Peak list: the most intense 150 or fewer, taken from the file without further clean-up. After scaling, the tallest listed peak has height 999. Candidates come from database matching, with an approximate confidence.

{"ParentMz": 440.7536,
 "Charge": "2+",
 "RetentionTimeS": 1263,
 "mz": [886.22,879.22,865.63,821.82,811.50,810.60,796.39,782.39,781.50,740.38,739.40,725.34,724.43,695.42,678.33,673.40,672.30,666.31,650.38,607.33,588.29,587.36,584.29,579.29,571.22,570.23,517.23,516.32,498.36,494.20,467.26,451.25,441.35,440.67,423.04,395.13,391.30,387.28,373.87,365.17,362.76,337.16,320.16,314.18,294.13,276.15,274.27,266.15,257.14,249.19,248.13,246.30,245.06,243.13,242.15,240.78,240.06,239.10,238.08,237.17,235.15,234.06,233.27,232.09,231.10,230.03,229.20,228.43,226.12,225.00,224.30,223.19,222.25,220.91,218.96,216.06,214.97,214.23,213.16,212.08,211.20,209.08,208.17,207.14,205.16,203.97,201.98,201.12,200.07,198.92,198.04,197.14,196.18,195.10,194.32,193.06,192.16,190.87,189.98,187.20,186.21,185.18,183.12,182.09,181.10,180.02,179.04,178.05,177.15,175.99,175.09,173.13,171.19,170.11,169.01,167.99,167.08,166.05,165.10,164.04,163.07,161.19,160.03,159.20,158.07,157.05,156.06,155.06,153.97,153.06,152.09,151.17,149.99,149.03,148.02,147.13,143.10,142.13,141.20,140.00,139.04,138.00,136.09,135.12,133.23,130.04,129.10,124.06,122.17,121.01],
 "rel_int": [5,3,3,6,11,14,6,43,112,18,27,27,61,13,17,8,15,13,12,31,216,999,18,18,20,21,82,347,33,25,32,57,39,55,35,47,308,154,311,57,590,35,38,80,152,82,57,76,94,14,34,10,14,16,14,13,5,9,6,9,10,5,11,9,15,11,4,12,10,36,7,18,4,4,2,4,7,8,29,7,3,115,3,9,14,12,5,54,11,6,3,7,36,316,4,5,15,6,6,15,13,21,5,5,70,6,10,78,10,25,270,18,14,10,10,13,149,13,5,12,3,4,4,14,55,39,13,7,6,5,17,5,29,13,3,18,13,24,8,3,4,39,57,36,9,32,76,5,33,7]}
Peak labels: 175.09 is y1, 274.27 is y2, 387.28 is y3, 516.32 is y4, 587.36 is y5, 724.43 is y6, 362.76 is y6++, 781.50 is y7, 391.30 is y7++, 157.05 is b2, 294.13 is b3, 365.17 is b4, 494.20 is b5, 607.33 is b6, 158.07 is y1-NH3, 257.14 is y2-NH3, 498.36 is y4-H2O, 570.23 is y5-NH3, 276.15 is b3-H2O, 129.10 is a2, 266.15 is a3, 337.16 is a4, 517.23 is y4 isotope, 588.29 is y5 isotope, 725.34 is y6 isotope, 782.39 is y7 isotope
Peptide: VGHAEIVR (99%)
PTMs: none
Calculated monoisotopic mass: 879.4926 Da
Precursor mass error: -0.0 ppm
Explained intensity: 59%
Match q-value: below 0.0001
Order not fixed by the main ion series: none

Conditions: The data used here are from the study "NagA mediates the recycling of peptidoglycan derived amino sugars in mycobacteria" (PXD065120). Taxonomy: Mycolicibacterium smegmatis. Conditions of this sample: material: whole cells; medium: Middlebrook 7H9; time: mid-exponential phase (OD600 0.8); genotype: nagA deletion mutant. The digestion used trypsin. Run on Orbitrap Fusion. Fragment masses are of low resolution, good to about 0.5 m/z.